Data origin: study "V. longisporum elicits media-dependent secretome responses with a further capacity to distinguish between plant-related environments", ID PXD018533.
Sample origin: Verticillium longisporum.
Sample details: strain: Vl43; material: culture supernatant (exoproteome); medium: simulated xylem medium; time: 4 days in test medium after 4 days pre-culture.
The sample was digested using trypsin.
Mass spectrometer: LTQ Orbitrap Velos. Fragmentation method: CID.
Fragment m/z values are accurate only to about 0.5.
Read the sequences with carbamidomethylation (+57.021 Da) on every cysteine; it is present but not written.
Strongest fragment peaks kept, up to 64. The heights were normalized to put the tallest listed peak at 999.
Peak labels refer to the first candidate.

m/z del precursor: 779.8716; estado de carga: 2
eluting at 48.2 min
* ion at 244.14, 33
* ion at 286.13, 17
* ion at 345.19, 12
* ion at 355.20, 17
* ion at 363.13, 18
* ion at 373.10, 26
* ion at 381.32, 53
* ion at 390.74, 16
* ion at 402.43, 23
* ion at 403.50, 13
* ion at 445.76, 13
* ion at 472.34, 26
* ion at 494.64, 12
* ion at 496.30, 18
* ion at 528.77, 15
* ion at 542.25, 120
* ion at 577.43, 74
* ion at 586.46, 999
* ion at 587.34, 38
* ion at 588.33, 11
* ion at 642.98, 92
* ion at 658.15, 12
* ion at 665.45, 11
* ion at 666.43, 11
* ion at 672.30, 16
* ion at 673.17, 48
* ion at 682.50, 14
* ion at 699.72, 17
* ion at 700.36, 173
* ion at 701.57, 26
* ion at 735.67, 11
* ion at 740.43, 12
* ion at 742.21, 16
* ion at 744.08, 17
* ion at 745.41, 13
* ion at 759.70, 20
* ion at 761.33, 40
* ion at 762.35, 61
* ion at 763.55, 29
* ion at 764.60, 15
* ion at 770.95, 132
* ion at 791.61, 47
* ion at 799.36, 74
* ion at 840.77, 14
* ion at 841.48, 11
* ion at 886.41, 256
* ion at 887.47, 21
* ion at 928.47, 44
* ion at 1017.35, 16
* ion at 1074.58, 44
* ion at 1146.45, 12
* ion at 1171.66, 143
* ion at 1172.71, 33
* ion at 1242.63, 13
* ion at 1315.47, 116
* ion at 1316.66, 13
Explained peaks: 244.14 [y2] | 381.32 [y3] | 542.25 [b5] | 577.43 [y11-H2O(2+)] | 586.46 [y11(2+)] | 642.98 [y12(2+)] | 673.17 [b6] | 700.36 [y6] | 770.95 [prec-H2O(2+)] | 799.36 [y7] | 886.41 [y8] | 887.47 [y8 M+1] | 1074.58 [y10] | 1171.66 [y11] | 1172.71 [y11 M+1] | 1315.47 [b12] | 1316.66 [b12 M+1]
Proposed sequence: [Gln->pyro-Glu]-QYLPGMSVGFDHPK (almost certain, 99%)
Mods: cyclisation to pyroglutamate on the N-terminus | Formula: C72H103N17O20S | Share of listed intensity explained: 76% | Bonds covered: 9 of 13 | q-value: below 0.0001 | Observed mass: 1557.729 Da | Order taken from the database: Q1-Y2, G9-D11, P13-K14